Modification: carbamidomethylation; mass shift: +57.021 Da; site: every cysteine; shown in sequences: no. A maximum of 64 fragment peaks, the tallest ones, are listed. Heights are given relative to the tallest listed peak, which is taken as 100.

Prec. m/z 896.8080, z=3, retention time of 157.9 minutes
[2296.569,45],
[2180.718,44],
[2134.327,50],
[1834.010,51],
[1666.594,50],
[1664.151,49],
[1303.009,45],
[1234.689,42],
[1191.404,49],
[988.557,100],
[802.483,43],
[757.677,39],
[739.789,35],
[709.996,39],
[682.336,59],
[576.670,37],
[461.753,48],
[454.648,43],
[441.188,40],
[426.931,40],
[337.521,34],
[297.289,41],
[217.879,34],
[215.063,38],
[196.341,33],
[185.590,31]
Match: EGDPVALFLANEPSFIWTWLALAK, 60%
Ion assignments:
m/z 802.48: y7
m/z 988.56: y8
m/z 682.34: b7

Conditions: Sample origin: Sparus aurata. Sample conditions: material: liver; trial: net handling; time: 45 days. The sample was digested using trypsin. The data come from Q Exactive.